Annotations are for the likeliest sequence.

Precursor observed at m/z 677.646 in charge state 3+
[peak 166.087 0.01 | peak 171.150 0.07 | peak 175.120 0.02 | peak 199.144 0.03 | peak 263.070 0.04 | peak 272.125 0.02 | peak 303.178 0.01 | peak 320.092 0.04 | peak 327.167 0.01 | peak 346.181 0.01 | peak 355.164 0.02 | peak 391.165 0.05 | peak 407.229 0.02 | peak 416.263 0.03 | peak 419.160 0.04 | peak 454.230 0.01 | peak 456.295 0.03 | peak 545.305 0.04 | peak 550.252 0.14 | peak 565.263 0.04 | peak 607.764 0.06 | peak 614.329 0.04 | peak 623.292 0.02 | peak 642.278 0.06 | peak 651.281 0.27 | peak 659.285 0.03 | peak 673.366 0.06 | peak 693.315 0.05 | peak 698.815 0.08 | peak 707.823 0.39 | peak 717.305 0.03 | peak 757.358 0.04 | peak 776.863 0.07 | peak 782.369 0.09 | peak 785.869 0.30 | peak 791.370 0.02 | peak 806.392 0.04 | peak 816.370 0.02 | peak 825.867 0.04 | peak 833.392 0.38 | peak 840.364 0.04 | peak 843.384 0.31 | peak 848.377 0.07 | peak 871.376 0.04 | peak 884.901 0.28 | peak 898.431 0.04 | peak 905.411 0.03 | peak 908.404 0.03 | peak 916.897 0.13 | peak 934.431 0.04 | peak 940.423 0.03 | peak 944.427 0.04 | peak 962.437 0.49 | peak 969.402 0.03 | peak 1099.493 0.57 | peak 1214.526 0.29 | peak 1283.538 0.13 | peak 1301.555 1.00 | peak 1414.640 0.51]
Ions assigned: a2 = 171.150 | y1 = 175.120 | b2 = 199.144 | internal M(+15.99)D = 263.070 | internal DGV = 272.125 | y2 = 303.178 | internal M(+15.99)DG = 320.092 | b3 = 346.181 | y3 = 416.263 | internal VM(+15.99)DG = 419.160 | b5-CH4SO = 454.230 | y4 = 545.305 | y8++ = 550.252 | y9++ = 607.764 | y10-H2O++ = 642.278 | y10++ = 651.281 | y5 = 673.366 | y11-H2O++ = 698.815 | y11++ = 707.823 | y12++ = 757.358 | y13-H2O++ = 776.863 | y13++ = 785.869 | y6-NH3 = 816.370 | y6 = 833.392 | y14++ = 843.384 | y15-CH4SO++ = 884.901 | y15++ = 916.897 | y7-H2O = 944.427 | y7 = 962.437 | y8 = 1099.493 | y9 = 1214.526 | y10-H2O = 1283.538 | y10 = 1301.555 | y11 = 1414.640
What it could be: {"VVM(+15.99)DGVISDHEC(+57.02)QELQR": "high, 99%"}
Bonds covered: 15 of 16 | Observed mass: 2029.916 Da | Order not fixed by the main ion series: none

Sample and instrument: Cleaved with trypsin.